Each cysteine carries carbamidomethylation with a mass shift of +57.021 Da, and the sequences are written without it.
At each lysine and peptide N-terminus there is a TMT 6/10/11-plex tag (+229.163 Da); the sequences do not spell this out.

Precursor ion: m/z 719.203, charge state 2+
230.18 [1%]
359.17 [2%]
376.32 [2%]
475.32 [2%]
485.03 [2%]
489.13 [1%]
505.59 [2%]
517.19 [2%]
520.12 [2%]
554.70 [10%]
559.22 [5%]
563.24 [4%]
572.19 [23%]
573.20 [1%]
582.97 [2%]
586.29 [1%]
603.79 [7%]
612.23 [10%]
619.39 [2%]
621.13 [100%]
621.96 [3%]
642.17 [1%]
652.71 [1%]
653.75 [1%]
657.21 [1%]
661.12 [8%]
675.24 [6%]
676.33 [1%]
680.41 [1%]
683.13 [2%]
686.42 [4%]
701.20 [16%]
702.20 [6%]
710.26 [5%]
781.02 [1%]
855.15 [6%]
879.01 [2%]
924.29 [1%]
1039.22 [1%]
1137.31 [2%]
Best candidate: EAET(+79.97)DS(+79.97)DS(+79.97)D
How sure: very likely, 90%
Other possibilities: none in contention
Mods: phosphorylation on T4, phosphorylation on S6 and phosphorylation on S8
Monoisotopic mass: 1436.3874 Da
Backbone bonds with an ion: 4 of 8
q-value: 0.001
Protein match: U5 small nuclear ribonucleoprotein 200 kDa helicase (SNRNP200, O75643)
Measured neutral mass: 1436.391 Da
Order not shown by the fragments: A2-E3, T4-D5, S6-D7, S8-D9
Peak labels: b1 at 359.17, y4-H3PO4 at 485.03, b3 at 559.22, y4 at 582.97, b4-H3PO4 at 642.17, parent-H2O^2+ at 710.26, y6-H3PO4 at 781.02, b5 at 855.15, y6 at 879.01, b6-H3PO4 at 924.29, b7-H3PO4 at 1039.22, b7 at 1137.31

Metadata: The origin of the sample is Homo sapiens. Digestion was done with trypsin. Peptides were fragmented with CID and the spectra were recorded on Orbitrap Fusion Lumos. Expect fragment mass errors of up to 0.5 m/z.